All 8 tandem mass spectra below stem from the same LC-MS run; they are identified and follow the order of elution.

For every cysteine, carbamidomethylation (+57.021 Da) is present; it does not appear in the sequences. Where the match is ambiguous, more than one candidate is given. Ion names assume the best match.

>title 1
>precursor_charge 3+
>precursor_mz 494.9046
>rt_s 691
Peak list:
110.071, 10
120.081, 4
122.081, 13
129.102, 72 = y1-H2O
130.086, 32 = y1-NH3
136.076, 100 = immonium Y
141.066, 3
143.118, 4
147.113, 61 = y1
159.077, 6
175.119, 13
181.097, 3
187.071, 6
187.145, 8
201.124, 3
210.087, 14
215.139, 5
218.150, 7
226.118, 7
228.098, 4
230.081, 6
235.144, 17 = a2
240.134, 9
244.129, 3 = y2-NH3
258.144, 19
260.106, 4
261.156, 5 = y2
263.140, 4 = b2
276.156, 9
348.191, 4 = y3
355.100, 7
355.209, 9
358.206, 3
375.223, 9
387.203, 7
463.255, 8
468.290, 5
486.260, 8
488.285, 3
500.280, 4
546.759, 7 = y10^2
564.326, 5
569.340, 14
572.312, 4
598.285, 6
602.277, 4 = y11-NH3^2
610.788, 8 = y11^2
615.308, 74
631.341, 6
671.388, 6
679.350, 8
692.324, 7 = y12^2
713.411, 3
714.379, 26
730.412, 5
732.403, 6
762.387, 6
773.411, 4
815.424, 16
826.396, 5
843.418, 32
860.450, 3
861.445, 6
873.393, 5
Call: VYQGEREMAASNK (99%)

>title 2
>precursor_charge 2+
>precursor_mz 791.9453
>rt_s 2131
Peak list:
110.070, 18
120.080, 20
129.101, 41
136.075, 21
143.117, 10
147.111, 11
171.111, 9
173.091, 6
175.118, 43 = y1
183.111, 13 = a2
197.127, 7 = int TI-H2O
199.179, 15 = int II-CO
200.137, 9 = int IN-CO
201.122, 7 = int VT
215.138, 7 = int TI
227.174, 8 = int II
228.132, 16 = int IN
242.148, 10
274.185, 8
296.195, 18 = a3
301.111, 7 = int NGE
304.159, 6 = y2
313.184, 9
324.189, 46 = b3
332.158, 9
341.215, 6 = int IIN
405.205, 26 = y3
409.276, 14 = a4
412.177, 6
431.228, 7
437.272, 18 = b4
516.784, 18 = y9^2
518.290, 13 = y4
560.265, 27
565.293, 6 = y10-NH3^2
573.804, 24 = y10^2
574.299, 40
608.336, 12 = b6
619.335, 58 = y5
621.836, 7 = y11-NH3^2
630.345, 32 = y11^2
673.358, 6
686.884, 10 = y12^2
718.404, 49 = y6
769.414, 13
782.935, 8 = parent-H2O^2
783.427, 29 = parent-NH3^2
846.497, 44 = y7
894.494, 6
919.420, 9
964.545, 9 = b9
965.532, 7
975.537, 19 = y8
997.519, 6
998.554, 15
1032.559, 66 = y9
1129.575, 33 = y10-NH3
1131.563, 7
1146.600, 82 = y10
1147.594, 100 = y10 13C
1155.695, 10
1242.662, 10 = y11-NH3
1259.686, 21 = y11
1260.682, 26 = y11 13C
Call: [Gln->pyro-Glu]-QVIINGEKVTITER (99%)

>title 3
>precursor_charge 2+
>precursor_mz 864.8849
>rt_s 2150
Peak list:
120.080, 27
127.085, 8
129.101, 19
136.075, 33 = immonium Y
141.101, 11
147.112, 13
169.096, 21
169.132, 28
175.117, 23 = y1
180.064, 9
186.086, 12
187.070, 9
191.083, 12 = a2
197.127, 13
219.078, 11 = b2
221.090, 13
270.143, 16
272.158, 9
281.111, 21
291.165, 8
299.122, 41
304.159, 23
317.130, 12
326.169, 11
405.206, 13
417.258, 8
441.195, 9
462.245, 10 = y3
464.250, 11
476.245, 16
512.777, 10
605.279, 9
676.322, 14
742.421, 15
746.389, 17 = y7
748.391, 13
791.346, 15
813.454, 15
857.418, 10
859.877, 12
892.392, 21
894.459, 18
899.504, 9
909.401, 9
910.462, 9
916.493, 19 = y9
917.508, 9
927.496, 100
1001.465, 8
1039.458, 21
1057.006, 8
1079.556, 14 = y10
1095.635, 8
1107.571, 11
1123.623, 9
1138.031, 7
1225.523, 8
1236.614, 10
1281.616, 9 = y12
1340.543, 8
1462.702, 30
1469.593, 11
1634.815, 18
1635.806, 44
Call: M[Oxidation]ANDSDYGLGGAVWTR (90%)

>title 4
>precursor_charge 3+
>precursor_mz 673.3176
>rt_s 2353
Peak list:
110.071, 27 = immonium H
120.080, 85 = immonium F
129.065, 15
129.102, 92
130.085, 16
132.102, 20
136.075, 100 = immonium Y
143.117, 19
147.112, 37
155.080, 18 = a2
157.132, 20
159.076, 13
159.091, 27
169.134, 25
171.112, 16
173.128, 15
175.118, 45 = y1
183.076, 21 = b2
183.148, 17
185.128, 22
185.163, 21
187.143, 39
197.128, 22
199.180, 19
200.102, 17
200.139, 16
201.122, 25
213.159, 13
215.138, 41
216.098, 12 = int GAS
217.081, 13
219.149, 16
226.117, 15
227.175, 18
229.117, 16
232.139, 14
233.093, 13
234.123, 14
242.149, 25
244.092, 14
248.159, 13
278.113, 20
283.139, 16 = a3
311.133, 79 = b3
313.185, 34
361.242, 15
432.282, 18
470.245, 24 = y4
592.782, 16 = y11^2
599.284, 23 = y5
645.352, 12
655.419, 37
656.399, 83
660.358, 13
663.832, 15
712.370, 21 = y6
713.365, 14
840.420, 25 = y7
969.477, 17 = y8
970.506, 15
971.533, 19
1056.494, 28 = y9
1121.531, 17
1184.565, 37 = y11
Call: [Gln->pyro-Glu]-QAQYNFVGASEQLESAHR (99%)

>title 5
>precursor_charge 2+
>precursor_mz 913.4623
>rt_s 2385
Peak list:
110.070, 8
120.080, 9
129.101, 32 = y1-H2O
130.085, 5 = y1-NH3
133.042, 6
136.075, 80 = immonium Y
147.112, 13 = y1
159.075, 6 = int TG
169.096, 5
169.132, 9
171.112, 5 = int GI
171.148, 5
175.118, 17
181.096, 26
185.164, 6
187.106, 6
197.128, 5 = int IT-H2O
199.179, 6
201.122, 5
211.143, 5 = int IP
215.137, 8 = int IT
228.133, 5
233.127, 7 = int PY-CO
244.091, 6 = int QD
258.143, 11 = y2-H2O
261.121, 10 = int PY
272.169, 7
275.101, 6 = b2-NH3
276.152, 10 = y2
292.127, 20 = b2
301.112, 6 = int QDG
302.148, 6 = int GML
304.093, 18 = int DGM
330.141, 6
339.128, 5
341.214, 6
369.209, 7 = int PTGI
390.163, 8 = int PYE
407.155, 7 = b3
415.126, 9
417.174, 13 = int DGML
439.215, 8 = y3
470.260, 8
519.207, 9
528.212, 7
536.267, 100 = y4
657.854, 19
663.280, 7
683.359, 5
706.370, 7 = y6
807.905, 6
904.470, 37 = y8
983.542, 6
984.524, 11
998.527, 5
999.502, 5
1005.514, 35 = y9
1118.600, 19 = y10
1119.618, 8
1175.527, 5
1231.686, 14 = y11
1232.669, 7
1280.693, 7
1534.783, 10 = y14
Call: YQDGMLITPTGIPYEK (90%)

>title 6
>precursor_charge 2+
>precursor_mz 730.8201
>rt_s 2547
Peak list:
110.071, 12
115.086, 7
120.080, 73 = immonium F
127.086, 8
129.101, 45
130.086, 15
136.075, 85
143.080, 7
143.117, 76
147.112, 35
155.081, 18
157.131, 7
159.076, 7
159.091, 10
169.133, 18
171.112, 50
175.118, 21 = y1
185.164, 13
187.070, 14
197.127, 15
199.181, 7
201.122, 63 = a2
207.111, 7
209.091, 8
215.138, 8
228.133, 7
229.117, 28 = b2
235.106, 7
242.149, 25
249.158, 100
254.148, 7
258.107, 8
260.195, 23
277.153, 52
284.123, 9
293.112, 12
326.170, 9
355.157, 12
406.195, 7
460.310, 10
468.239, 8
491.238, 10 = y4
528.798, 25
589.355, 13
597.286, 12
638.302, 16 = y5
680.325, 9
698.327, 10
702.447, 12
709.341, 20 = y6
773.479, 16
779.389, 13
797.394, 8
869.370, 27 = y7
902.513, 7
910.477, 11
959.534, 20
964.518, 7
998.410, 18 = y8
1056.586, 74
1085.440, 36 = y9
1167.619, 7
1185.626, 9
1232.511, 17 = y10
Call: DIFSECAFMNAR (99%)

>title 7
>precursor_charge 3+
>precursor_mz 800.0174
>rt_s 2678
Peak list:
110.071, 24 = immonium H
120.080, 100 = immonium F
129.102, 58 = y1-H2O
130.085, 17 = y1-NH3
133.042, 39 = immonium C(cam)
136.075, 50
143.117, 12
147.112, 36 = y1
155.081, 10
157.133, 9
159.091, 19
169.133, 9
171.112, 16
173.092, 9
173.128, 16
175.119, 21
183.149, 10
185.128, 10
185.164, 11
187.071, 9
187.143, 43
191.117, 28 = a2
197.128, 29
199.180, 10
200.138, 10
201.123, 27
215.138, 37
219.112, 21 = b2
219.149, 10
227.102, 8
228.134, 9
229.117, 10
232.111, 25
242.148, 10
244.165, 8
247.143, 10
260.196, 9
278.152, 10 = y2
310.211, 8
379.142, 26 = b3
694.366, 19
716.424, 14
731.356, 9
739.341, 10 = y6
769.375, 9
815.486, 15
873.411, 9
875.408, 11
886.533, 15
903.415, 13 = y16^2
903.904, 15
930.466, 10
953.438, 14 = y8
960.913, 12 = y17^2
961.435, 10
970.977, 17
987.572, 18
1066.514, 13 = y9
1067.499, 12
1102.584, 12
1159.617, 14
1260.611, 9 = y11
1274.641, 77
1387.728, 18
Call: FACVDGPEFDGHLVDFDQAMK (99%)

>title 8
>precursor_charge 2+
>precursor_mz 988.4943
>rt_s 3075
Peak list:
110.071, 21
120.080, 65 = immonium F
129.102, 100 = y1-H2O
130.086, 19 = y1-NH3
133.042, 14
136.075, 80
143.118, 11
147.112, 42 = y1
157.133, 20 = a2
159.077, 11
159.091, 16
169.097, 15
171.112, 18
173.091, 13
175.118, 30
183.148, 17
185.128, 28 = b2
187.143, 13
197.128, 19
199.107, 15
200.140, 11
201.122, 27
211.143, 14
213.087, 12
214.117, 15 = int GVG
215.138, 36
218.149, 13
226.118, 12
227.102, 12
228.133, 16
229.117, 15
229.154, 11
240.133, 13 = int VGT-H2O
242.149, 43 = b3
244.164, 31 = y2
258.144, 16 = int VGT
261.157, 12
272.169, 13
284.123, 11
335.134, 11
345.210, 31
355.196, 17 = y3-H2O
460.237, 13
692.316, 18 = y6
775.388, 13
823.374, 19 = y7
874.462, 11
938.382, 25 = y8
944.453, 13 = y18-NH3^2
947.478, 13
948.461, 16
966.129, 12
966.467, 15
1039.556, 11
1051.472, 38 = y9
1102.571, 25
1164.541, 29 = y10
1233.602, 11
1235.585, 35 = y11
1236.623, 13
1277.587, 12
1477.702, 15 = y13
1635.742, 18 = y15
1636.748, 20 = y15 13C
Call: ALGVGTNQAILDMFGDEPK (99%)
Looks chimeric with: GGDGNYGYNAATEEYGNMIDMGILDPTK, charge 3, m/z 989.43; its peaks: 345.21 y3, 460.24 y4, 874.46 y8, 1102.57 y10

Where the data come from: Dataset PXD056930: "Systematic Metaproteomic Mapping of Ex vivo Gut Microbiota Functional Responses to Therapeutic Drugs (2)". Conditions of this sample: organism: human gut metagenome; material: feces (ex vivo cultured gut microbiota). Protein cleavage by trypsin. The mass spectrometer used was Orbitrap Exploris 480, with HCD as the fragmentation method.